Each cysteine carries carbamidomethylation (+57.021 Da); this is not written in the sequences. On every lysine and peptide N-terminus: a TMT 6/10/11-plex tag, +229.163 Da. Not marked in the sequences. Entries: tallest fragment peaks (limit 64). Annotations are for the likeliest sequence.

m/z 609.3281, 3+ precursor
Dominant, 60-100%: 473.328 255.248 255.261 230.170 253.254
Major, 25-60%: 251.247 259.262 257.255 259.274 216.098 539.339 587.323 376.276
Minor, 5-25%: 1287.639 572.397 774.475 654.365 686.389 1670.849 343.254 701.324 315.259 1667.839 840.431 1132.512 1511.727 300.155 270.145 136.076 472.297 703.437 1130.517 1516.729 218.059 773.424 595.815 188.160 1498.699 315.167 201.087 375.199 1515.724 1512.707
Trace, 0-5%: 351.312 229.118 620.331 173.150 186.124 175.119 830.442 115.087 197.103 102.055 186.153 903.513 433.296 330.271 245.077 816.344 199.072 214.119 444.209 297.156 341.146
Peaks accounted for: y1 +K = 376.28; y2 +Y = 539.34; y3 +N[+0.9840] = 654.37; y5 +GE = 840.43; y9^2 = 620.33; b1 +L = 343.25; b2 +E = 472.30; b3 +D = 587.32; b4 +V = 686.39; b5 +S = 773.42; b6 +G = 830.44; b10 = 1287.64; a1 = 315.26; immonium E = 102.06; immonium Y = 136.08; intact tag = 230.17
Top hit: LEDVSGRGEN[+0.9840]YK
Est. probability: 99%
Monoisotopic mass: 1824.9623 Da | Mass error: +0.1 ppm | Explained intensity: 26% | Bonds covered: 10 of 11 | Observed mass: 1824.962 Da | Residues whose order the peaks leave open: G8-E9

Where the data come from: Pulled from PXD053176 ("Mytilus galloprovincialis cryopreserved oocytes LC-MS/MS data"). Origin (species): Mytilus galloprovincialis. Recorded for this sample: material: oocytes; multiplexed conditions: seawater control, DMSO 1.5 M, ethylene glycol 1.5 M, each cryoprotectant with flash freezing or monitored slow freezing; fraction: 3. Digestion protease: trypsin. Analysis was carried out on LTQ Orbitrap Elite.